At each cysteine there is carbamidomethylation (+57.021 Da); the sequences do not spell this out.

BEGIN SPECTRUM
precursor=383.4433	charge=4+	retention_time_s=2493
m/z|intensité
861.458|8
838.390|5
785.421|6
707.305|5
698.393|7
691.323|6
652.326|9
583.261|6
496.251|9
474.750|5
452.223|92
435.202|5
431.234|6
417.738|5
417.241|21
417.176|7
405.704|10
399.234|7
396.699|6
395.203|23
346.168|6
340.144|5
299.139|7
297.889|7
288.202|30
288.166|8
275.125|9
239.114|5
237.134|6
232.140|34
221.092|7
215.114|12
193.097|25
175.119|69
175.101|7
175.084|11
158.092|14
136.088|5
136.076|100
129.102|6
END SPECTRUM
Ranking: {"KIHVYGYSMGYGR": 0.99}
PTMs: none; Error: -0.5 ppm; Share of listed intensity explained: 68%; Cleavages seen: 7 of 12; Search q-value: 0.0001; Precursor neutral mass: 1529.744 Da; Order taken from the database: K1-G6
What each peak is:
  175.119 y1
  232.140 y2
  395.203 y3
  452.223 y4
  583.261 y5
  698.393 b6
  861.458 b7
  431.234 b7++
  474.750 b8++
  158.092 y1-NH3
  215.114 y2-NH3
  435.202 y4-NH3
  193.097 int. YG-CO
  221.092 int. YG
  237.134 int. HV
  136.076 immonium Y

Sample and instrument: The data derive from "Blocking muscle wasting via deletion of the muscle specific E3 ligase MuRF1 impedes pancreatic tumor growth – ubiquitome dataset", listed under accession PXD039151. The material is from Mus musculus. Experimental condition: material: tibialis anterior muscle (pooled); extract: diGly (K-ε-GG) ubiquitin remnant peptide enrichment. The proteins had been digested by trypsin. MS/MS on Orbitrap Fusion Lumos, fragmentation by HCD.